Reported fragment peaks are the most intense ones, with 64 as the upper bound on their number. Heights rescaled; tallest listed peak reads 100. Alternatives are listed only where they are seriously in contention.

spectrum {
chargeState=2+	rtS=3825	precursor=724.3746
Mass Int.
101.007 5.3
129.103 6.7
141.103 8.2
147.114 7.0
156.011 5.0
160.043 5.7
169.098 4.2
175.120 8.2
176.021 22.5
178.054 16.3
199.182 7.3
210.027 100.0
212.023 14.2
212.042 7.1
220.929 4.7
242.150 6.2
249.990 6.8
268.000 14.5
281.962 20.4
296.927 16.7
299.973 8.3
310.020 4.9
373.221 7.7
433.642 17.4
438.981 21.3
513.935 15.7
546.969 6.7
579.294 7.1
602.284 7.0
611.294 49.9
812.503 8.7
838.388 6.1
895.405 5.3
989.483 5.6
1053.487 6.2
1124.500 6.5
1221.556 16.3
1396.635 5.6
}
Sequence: LIPAGTGGMM(ox)SQIR
Reliability: low, 50%
Other possibilities: LIPAGTGGM(ox)MSQIR (low, 40%)
Precursor neutral mass: 1446.735 Da
What each peak is (first sequence): 175.12 -> y1 | 838.39 -> y7 | 895.41 -> y8 | 1053.49 -> y10 | 1124.50 -> y11 | 1221.56 -> y12 | 611.29 -> y12^2 | 989.48 -> y10-CH4SO | 602.28 -> y12-H2O^2 | 199.18 -> a2

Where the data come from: Proteins were digested with trypsin. Acquisition instrument: Q Exactive.